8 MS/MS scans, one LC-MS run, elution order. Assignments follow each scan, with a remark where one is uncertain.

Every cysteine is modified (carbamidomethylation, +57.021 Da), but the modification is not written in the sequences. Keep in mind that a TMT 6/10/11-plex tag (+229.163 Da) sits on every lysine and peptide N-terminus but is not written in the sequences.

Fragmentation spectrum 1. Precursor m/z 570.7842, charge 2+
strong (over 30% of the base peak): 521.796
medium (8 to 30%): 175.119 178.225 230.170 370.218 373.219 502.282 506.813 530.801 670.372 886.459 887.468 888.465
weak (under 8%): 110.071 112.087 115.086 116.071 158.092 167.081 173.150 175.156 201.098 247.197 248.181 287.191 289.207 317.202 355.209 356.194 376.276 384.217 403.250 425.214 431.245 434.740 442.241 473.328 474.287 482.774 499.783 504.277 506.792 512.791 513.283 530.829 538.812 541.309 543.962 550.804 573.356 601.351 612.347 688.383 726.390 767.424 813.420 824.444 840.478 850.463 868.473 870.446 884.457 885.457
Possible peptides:
* SNAVS[Phospho]PTR: secure, 99%
Observed mass: 1139.554 Da
Stretches of unproven order: P6-T7
Marked peaks: 521.796 prec-H3PO4++, 230.170 cleaved tag, 670.372 b5-H3PO4, 175.119 y1, 373.219 y3, 502.282 b3, 601.351 b4, 431.245 b2, 474.287 a3, 317.202 b1, 726.390 y7-H3PO4, 112.087 imm(R-NH3), 868.473 b7-H3PO4, 158.092 y1-NH3, 289.207 a1, 573.356 a4, 541.309 y5-H3PO4, 612.347 y6-H3PO4, 767.424 b6-H3PO4, 403.250 a2, 442.241 y4-H3PO4, 356.194 y3-NH3, 355.209 y3-H2O

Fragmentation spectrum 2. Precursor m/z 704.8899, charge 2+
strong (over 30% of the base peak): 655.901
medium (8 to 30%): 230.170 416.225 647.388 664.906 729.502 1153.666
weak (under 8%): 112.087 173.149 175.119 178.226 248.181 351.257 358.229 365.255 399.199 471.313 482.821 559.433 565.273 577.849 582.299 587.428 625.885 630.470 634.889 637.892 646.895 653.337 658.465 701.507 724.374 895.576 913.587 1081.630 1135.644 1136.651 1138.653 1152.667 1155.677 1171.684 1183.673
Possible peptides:
* KAAPS[Phospho]PSGR: secure, 99%
Observed mass: 1407.765 Da
Stretches of unproven order: P4-S5, P6-G8
Marked peaks: 655.901 prec-H3PO4++, 416.225 y4, 729.502 b3, 230.170 cleaved tag, 895.576 b5-H3PO4, 658.465 b2, 587.428 b1, 582.299 y6-H3PO4, 724.374 y8-H3PO4, 175.119 y1, 701.507 a3, 559.433 a1, 653.337 y7-H3PO4, 630.470 a2, 399.199 y4-NH3, 112.087 imm(R-NH3)

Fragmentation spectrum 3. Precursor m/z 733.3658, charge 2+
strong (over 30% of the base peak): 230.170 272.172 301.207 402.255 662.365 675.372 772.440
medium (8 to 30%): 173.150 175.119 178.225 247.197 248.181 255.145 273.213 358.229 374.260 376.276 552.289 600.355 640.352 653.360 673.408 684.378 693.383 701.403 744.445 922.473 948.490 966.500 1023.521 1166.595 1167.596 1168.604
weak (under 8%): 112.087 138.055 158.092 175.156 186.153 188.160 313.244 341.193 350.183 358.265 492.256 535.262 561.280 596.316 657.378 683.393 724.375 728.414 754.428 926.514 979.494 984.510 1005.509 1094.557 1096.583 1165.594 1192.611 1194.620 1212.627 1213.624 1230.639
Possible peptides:
* ATPTTAPGTS[Phospho]PR: secure, 99%
Observed mass: 1464.717 Da
Stretches of unproven order: P3-T4, P7-G8, T9-S10
Marked peaks: 230.170 cleaved tag, 272.172 y2, 402.255 b2, 301.207 b1, 772.440 b6, 684.378 prec-H3PO4++, 175.119 y1, 273.213 a1, 701.403 b5, 374.260 a2, 744.445 a6, 966.500 y10-H3PO4, 255.145 y2-NH3, 600.355 b4, 673.408 a5, 683.393 b5-H2O, 926.514 b8, 1096.583 b10-H3PO4, 112.087 imm(R-NH3), 754.428 b6-H2O, 341.193 y3-H3PO4, 158.092 y1-NH3, 596.316 y6-H3PO4

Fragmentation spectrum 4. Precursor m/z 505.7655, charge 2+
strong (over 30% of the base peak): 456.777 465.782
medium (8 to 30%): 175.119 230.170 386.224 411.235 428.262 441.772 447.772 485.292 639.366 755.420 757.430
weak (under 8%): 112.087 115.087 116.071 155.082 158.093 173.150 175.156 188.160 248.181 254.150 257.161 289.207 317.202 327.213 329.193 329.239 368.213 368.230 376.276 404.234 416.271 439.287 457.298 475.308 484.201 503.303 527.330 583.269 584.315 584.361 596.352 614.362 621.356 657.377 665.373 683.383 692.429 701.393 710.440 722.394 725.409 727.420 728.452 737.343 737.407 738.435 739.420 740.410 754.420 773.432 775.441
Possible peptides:
* SS[Phospho]VPGVR: probable, 95%
Observed mass: 1009.516 Da
Stretches of unproven order: P4-G5
Marked peaks: 456.777 prec-H3PO4++, 175.119 y1, 230.170 cleaved tag, 485.292 b3-H3PO4, 428.262 y4, 386.224 b2-H3PO4, 411.235 y4-NH3, 639.366 b5-H3PO4, 527.330 y5, 158.093 y1-NH3, 317.202 b1, 596.352 y6-H3PO4, 289.207 a1, 155.082 internal-PG, 254.150 internal-VPG, 257.161 y2-NH3, 737.343 b5, 738.435 b6-H3PO4, 112.087 imm(R-NH3), 484.201 b2, 583.269 b3

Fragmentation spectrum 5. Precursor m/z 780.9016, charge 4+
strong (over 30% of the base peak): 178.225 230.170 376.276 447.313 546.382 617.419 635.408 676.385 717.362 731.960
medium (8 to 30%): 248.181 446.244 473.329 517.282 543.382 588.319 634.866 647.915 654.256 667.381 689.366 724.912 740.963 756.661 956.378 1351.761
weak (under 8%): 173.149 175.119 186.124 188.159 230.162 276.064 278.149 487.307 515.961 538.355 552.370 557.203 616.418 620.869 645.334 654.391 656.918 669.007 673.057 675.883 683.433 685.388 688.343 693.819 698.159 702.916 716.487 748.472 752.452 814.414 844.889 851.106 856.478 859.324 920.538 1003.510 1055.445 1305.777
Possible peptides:
* SEAAEPPKT[Phospho]PPPSCDSTNVAVAK: secure, 98%
Observed mass: 3119.577 Da
Stretches of unproven order: S1-E2, P7-K8, T9-N18
Marked peaks: 676.385 b9-H3PO4++, 447.313 y2, 717.362 b5, 617.419 y4, 230.170 cleaved tag, 546.382 y3, 376.276 y1, 588.319 b4, 724.912 b10-H3PO4++, 634.866 b8++, 689.366 a5, 517.282 b3, 1351.761 b9-H3PO4, 446.244 b2, 654.256 internal-PPPSCD, 557.203 internal-PPSCD, 716.487 y5, 814.414 b6, 552.370 internal-PPK, 276.064 internal-CD

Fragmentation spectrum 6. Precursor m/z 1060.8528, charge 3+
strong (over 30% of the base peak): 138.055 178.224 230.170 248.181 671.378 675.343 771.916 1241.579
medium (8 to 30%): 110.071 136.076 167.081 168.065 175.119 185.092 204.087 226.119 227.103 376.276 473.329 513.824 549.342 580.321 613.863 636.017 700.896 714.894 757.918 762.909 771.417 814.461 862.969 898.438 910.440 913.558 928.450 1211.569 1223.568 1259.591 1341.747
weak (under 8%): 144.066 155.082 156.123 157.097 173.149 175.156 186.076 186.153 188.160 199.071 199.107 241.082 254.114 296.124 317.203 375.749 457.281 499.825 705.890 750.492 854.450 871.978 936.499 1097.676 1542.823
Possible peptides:
* YKYLAEDSNISVPSEPSS[Phospho]PQSSTR: favoured, 70%
* YKYLAEDSNISVPSEPS[Phospho]SPQSSTR: outside chance, 15%
* YKYLAEDSNIS[Phospho]VPSEPSSPQSSTR: outside chance, 10%
The site of the modification is ambiguous.
Observed mass: 3179.537 Da
Marked peaks for the first candidate: 230.170 cleaved tag, 671.378 b7++, 771.916 b9++, 675.343 y6, 1241.579 y12-H3PO4, 928.450 y9-H3PO4, 714.894 b8++, 862.969 b11-H2O++, 175.119 y1, 513.824 b4++, 762.909 b9-H2O++, 913.558 b3, 613.863 b6++, 226.119 internal-PQ, 185.092 internal-PS, 1341.747 b7, 167.081 internal-PS-H2O, 549.342 b5++, 227.103 internal-EP, 136.076 imm(Y), 457.281 b3++, 375.749 b2++, 157.097 internal-PS-CO, 750.492 b2, 705.890 b8-H2O++, 1097.676 b5, 871.978 b11++, 1542.823 b9, 199.107 internal-EP-CO

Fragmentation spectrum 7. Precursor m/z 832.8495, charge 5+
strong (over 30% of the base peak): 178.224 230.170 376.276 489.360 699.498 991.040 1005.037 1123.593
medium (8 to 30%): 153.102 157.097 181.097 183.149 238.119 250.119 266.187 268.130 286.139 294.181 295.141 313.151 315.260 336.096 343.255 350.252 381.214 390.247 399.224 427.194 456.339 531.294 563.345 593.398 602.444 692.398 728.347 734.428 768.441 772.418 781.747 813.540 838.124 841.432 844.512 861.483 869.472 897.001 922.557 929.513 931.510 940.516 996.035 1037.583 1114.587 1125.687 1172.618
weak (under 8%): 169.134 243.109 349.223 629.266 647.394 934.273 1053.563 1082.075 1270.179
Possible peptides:
* LIHTLDDRTQLWASEPGT[Phospho]PPVPTSLPSQNPILK: probable, 95%
Observed mass: 4159.211 Da
Stretches of unproven order: T4-D6, R8-L11, T18-L25, P26-Q28
Marked peaks: 699.498 y4, 489.360 y2, 1005.037 b15++, 376.276 y1, 1123.593 b18-H3PO4++, 230.170 cleaved tag, 991.040 y16-NH3++, 602.444 y3, 897.001 b13++, 1125.687 y8, 294.181 internal-PPV, 861.483 b12++, 268.130 internal-PTS-H2O, 996.035 b15-H2O++, 456.339 b2, 343.255 b1, 922.557 b6, 813.540 y5, 427.194 internal-PSQN, 940.516 b14++, 768.441 b11++, 350.252 y4++, 315.260 a1, 563.345 y8++, 931.510 b14-H2O++, 1037.583 b7, 295.141 internal-PSQ-H2O, 593.398 b3, 286.139 internal-PTS, 336.096 internal-PGT[Phospho], 399.224 internal-PTSL, 313.151 internal-PSQ, 1270.179 b21-H3PO4++, 1082.075 b17++, 1053.563 b16++, 243.109 internal-QN, 629.266 internal-PGT[Phospho]PPV

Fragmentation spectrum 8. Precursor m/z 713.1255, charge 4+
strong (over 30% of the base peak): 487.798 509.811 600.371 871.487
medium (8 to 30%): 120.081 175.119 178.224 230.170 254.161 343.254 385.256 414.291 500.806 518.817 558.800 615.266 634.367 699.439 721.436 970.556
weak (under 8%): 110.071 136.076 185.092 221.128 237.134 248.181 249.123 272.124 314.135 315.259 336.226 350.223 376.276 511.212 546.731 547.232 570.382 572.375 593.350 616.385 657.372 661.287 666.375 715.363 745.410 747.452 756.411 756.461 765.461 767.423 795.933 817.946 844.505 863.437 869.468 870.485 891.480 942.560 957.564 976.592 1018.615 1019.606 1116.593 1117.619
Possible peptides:
* LAWVGDVFTTTPTDPRPLTS[Phospho]PLR: probable, 90%
* LAWVGDVFTTTPTDPRPLT[Phospho]SPLR: outside chance, 10%
The site of the modification is ambiguous.
Observed mass: 2848.473 Da
Stretches of unproven order: P12-D14, P15-R16, P17-S20, P21-L22
Marked peaks for the first candidate: 871.487 b6, 509.811 y9-H3PO4++, 600.371 b3, 558.800 y9++, 120.081 imm(F), 970.556 b7, 414.291 b2, 385.256 y3, 230.170 cleaved tag, 175.119 y1, 699.439 b4, 254.161 internal-PR, 343.254 b1, 765.461 y7-H3PO4, 666.375 y12-H3PO4++, 756.461 b5, 314.135 internal-PTD, 1117.619 b8, 817.946 y15-H3PO4++, 272.124 internal-VGD, 572.375 a3, 249.123 internal-FT, 767.423 y14-H3PO4++, 1018.615 y9-H3PO4, 942.560 a7, 715.363 y12++, 1116.593 y9, 315.259 a1, 891.480 y16-H3PO4++, 221.128 internal-FT-CO, 863.437 y7

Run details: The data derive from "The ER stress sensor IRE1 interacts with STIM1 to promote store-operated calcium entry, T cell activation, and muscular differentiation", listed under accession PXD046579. Taxon: Mus musculus. Phosphoproteomic comparison of IRE1 knockout mouse embryonic fibroblasts with knockout cells re-expressing HA-tagged IRE1, grown in 25 mM glucose medium. Biological replicates of both genotypes were TMT-labelled, pooled and analysed in a single multiplexed run after phosphopeptide enrichment. Experimental condition: strain: mouse embryonic fibroblasts; material: cells; medium: 25 mM glucose medium; extract: Fe-NTA phosphopeptide enrichment; mixed genotypes: IRE1 knockout and IRE1 knockout with IRE1-HA re-expression. Digest: trypsin. Measured on Orbitrap Fusion Lumos (HCD).